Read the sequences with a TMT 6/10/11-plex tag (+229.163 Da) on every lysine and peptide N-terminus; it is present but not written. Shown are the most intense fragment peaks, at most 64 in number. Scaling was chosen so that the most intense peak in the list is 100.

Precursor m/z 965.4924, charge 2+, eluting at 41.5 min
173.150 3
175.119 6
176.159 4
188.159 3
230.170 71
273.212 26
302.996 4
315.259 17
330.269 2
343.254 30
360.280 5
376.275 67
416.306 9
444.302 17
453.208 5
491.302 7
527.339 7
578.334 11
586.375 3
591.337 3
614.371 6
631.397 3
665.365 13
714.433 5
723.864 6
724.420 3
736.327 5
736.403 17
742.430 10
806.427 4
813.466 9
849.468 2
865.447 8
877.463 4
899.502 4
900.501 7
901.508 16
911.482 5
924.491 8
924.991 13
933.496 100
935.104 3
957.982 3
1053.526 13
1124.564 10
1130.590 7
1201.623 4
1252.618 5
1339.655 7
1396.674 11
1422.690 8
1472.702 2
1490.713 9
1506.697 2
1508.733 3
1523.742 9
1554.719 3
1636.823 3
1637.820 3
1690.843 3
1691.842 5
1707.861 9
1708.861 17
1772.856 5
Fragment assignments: 376.275 -> y1 +K | 491.302 -> y2 +D | 578.334 -> y3 +S | 665.365 -> y4 +S | 736.403 -> y5 +A | 865.447 -> y6 +E | 1053.526 -> y8 +ST | 1124.564 -> y9 +A | 1252.618 -> y10 +Q | 1339.655 -> y11 +S | 343.254 -> b1 +L | 444.302 -> b2 +T | 591.337 -> b3 +M[Oxidation] | 806.427 -> b5 +SQ | 877.463 -> b6 +A | 1554.719 -> b13 | 1422.690 -> y12-CH4SO | 1523.742 -> y13-CH4SO | 527.339 -> b3-CH4SO | 614.371 -> b4-CH4SO | 742.430 -> b5-CH4SO | 813.466 -> b6-CH4SO | 900.501 -> b7-CH4SO | 1130.590 -> b9-CH4SO | 1201.623 -> b10-CH4SO | 1490.713 -> b13-CH4SO | 315.259 -> a1 | 416.306 -> a2 | 849.468 -> a6 | 933.496 -> precursor-CH4SO 2+ | 230.170 -> intact tag
Leading candidate: LTM[Oxidation]SQASTEASSDK 99%
Mods: oxidation on M3
Theoretical neutral mass: 1928.9767 Da
Mass error: -3.3 ppm
Cleavages seen: 12 of 13
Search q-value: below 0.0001
From protein: Peptidyl arginine deiminase 2 (PADI2, F6ZCA4)
Protein positions: 79-92
Protein's organism: Equus caballus
Precursor neutral mass: 1928.970 Da
Order not shown by the fragments: S7-T8

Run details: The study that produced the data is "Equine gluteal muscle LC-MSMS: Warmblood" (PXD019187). Sample from Equus caballus. Experimental condition: strain: Warmblood; material: gluteus medius muscle; mixed groups: myofibrillar myopathy and control horses in one TMT10 set; extract: RIPA buffer protein extract, tryptic peptides. Cleaved with trypsin. Acquisition was done on Q Exactive HF.